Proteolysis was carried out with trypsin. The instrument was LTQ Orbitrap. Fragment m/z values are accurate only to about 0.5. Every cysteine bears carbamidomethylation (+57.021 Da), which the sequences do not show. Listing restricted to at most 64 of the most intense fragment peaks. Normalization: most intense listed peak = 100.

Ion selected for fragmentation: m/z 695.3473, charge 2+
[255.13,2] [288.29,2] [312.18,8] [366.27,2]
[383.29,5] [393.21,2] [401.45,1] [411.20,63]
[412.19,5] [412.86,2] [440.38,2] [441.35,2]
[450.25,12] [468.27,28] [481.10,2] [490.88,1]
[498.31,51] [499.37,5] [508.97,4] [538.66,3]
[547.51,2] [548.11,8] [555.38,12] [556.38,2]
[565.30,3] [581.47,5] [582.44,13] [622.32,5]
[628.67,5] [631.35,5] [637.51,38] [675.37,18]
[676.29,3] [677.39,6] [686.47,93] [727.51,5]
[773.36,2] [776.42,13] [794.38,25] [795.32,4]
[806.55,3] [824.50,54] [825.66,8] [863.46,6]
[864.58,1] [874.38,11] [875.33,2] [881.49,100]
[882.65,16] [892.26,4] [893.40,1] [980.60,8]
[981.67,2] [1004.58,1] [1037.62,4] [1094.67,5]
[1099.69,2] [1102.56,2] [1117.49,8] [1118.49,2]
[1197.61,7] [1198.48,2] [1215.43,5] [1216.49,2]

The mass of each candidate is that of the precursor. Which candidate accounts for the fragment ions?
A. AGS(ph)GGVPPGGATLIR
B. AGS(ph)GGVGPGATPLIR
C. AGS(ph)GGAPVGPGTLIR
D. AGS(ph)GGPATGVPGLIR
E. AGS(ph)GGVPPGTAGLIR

Option B: AGS(ph)GGVGPGATPLIR.

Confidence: 99%
Assignments:
y2 288.29
y4 498.31
y7 727.51
y8 824.50
y8^2 412.86
y9 881.49
y9^2 441.35
y10 980.60
y11 1037.62
y12 1094.67
y13^2 631.35
b11 892.26
b14 1215.43
y3-H2O 383.29
y5-H2O 581.47
y8-H2O 806.55
y9-H2O 863.46
b4-H3PO4 255.13
b5-H3PO4 312.18
b6-H3PO4 411.20
b7-H3PO4 468.27
b8-H3PO4 565.30
b9-H3PO4 622.32
b11-H3PO4 794.38
b11-H2O 874.38
b13-H3PO4 1004.58
b14-H3PO4 1117.49
b14-H2O 1197.61
a6 481.10
y13-H3PO4^2 or y5-NH3 582.44
p-H2O^2 686.47
b6-H3PO4 13C 412.19
y4 13C 499.37
b11-H3PO4 13C 795.32
y8 13C 825.66
y9 13C 882.65
b11 13C 893.40
y10 13C 981.67
b14-H3PO4 13C 1118.49
b14-H2O 13C 1198.48
b14 13C 1216.49